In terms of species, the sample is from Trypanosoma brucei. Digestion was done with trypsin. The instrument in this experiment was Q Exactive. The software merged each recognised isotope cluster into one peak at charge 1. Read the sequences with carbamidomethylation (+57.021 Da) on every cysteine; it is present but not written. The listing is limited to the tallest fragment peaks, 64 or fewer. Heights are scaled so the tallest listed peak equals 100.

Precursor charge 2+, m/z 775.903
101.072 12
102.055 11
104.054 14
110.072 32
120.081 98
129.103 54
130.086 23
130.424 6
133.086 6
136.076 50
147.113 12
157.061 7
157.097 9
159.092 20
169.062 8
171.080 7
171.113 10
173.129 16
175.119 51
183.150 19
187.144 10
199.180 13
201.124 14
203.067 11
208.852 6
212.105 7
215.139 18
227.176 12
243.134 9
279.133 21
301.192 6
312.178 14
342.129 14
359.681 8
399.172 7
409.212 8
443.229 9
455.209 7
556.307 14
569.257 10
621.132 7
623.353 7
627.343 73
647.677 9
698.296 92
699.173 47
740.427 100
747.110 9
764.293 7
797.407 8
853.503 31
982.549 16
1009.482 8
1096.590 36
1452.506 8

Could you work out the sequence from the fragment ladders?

The precursor is at m/z 775.903, its charge is 2+, and its neutral mass is 1549.791 Da.

The y-ion series, read from the C-terminus, with a start of 19.018 (water plus a proton):
y1 175.119: +156.101 = R
y2 312.178: +137.059 = H
y4 556.307: +244.129 = a mass that would fit F + P, or L/I + M
y5 627.343: +71.036 = A
y6 740.427: +113.084 = L/I
y7 853.503: +113.076 = L/I
y8 982.549: +129.046 = E
y9 1096.590: +114.041 = N
Remainder from the last y ion to MH+: 454.21 = an unresolved gap

Starting from a proton (1.007), the b series reads from the N-terminus:
b(n) 342.129: +341.122 = an unresolved gap
b(n) 455.209: +113.080 = L/I
b(n) 569.257: +114.048 = N
b(n) 698.296: +129.039 = E

Together the steps give <341.122>LNELLA<244.129>HR, with each open stretch written as its mass. Mass does not tell L from I, so L stands for either.

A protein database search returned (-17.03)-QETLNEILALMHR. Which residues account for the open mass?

Gap 341.122 -> (-17.03)-QET (341.122)
Gap 244.129 -> LM (244.125)
Calculated mass 1549.792 Da; observed 1549.791 Da.

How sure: 99%
What each peak is: 175.12 -> y1; 312.18 -> y2; 556.31 -> y4; 627.34 -> y5; 740.43 -> y6; 853.50 -> y7; 982.55 -> y8; 1096.59 -> y9; 342.13 -> b3; 455.21 -> b4; 569.26 -> b5; 698.30 -> b6; 187.14 -> int(TL-CO); 199.18 -> int(IL-CO); 215.14 -> int(TL); 227.18 -> int(IL); 243.13 -> int(EI); 101.07 -> immonium Q; 102.06 -> immonium E; 104.05 -> immonium M; 110.07 -> immonium H